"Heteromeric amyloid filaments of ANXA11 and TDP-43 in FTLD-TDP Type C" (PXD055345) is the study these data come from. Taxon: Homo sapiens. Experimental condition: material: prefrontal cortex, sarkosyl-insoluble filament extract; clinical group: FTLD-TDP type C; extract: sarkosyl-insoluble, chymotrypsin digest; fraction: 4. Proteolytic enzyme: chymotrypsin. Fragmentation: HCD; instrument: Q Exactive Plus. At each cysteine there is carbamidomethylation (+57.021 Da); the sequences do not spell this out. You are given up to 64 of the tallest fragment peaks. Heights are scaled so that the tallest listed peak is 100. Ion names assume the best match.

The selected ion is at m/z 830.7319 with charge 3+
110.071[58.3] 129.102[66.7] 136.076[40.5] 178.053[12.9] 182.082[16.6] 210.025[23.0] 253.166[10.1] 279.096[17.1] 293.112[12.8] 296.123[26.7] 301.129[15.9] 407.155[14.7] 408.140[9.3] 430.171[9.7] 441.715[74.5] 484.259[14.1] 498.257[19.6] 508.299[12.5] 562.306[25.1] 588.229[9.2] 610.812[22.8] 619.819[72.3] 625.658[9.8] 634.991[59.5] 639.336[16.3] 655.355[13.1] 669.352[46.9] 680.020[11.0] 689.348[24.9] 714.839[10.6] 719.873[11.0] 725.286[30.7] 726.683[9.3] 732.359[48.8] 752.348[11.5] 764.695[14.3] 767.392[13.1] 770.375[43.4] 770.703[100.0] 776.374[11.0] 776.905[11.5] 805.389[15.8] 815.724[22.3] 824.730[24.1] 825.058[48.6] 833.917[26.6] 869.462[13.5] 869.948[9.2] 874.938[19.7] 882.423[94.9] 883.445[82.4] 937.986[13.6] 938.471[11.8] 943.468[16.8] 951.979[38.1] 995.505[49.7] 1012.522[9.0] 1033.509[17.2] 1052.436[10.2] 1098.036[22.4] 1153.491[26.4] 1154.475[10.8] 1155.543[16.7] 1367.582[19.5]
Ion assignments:
y(1)+: 182.082
y(2)+: 296.123
y(4)+: 588.229
y(5)+: 725.286
y(8)+: 1052.436
y(9)+: 1153.491
y(11)+: 1367.582
b(4)+: 508.299
b(5)+: 639.336
b(6)+: 767.392
b(7)+: 882.423
b(7)++: 441.715
b(8)+: 995.505
b(8)++: 498.257
b(9)++: 562.306
b(10)++: 619.819
b(11)++: 669.352
b(12)++: 719.873
b(13)++: 776.905
b(14)++: 833.917
b(15)++: 883.445
b(16)++: 951.979
b(17)++: 1033.509
b(18)++: 1098.036
y(2)-NH3+: 279.096
y(3)-H2O+: 407.155
y(3)-NH3+: 408.140
b(2)-NH3+: 253.166
b(10)-H2O++: 610.812
b(15)-NH3++: 874.938
b(16)-NH3++: 943.468
prec-H2O+++: 824.730
prec-NH3+++: 825.058
internal-YE: 293.112
internal-HY: 301.129
internal-HYE: 430.171
Imm-H: 110.071
Imm-Y: 136.076
Sequences that fit:
  IRTHMQDLKDVTNNVHYENY	0.99
Modifications: none; Molecular formula: C107H164N32O35S; Calculated monoisotopic mass: 2489.1758 Da; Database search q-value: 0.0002; Taxon: Homo sapiens; Residues whose order the peaks leave open: I1-H4